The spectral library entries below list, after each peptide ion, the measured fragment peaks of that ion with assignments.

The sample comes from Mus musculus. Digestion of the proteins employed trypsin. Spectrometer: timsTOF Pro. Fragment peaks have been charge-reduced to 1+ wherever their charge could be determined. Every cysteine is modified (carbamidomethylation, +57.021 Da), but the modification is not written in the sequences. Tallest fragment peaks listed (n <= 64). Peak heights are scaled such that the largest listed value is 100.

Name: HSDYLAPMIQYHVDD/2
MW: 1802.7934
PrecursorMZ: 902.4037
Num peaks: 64
223.11 2
246.12 3
341.12 2
354.14 2
355.19 2
396.13 7
475.22 3
476.21 3
503.18 5 b_4
526.24 3
548.28 3
616.27 13 b_5
646.34 3
648.27 5 y_5
659.31 6 a_6
669.30 3 b_6-H2O
685.26 3
687.31 31 b_6
689.36 7
756.33 2
759.29 2 y_6-NH3
764.32 3
769.36 5 b_13-H2O²⁺
776.32 8 y_6
778.37 10 b_13²⁺
801.36 2
812.39 3
812.70 3
812.81 2
835.89 3 b_14²⁺
872.38 2 y_7-NH3
882.88 4
904.96 4
940.46 3
983.48 2
1028.50 4 b_9
1034.49 3
1117.50 4 y_9
1118.49 9
1160.53 3
1181.53 2
1188.53 6 y_10
1217.56 11
1273.61 5
1297.52 2
1298.67 8
1319.60 8 b_11
1361.69 3
1428.68 5 a_12
1438.65 4 b_12-H2O
1456.67 12 b_12
1505.69 5
1649.75 2
1654.73 5
1671.74 3
1739.85 4
1744.69 3
1762.79 5
1779.81 4
1785.78 8
1803.80 100 precursor
1807.81 13
1852.91 3
2193.02 4
Estimated probability: 99%

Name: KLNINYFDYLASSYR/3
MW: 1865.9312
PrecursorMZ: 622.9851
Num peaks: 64
249.16 7
296.20 7
318.16 8
356.23 14 b_3
357.15 11
382.10 4
397.13 7
399.69 11
446.16 14
452.69 12
459.76 14
469.32 10 b_4
483.77 15
502.26 13
508.32 11
512.25 27 y_4
523.79 15
531.98 12
554.54 17
583.28 100 y_5
583.33 22
584.19 17
584.27 19
588.30 18
591.78 14
598.25 14
624.79 15
684.76 12
684.84 11
696.36 37 y_6
698.37 14
700.41 13
701.39 11
716.39 10
721.35 9
727.41 9
746.43 37 b_6
773.38 8
790.47 8
795.48 9
803.41 14
815.41 9
817.37 15
818.40 9
832.43 9
855.25 5
860.45 8
865.47 8
876.46 4 b_7-NH3
904.44 24
957.19 6
963.45 6
966.54 5
974.46 13 y_8
1003.40 13
1008.51 22 b_8
1008.55 12
1017.52 19
1019.51 22
1084.57 7
1158.41 2
1171.59 6 b_9
1341.63 7
1657.81 18
Estimated probability: 99%

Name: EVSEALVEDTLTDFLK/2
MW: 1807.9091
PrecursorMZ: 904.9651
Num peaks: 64
262.12 12
288.20 9
316.15 13 b_3
316.18 10
348.19 9
361.22 11
400.19 10
401.21 15
407.26 20 y_3
415.18 12
427.18 25 b_4-H2O
445.19 27 b_4
449.91 10
480.20 11
498.22 36 b_5-H2O
515.33 11
516.23 13 b_5
517.23 23
528.26 11
529.30 14
532.24 10
542.27 15
560.25 10
601.32 9 a_6
611.31 8 b_6-H2O
629.31 36 b_6
648.37 16
658.41 9
690.39 9
718.41 9 y_6-H2O
722.87 9
742.37 11
744.34 11
749.38 12
750.05 9
759.35 8
774.39 9
777.42 13
805.40 9
810.39 8
818.39 9
833.41 10
837.47 14 y_7
848.45 20
850.46 12
853.43 14
866.13 10
884.69 14
898.99 10
914.72 15
952.50 62 y_8
961.52 12
982.57 41
1030.56 10
1063.54 16 y_9-H2O
1081.54 100 y_9
1148.62 11
1180.62 30 y_10
1182.63 21
1293.69 21 y_11
1340.29 11
1365.75 15
1791.91 13
1812.04 10
Estimated probability: 99%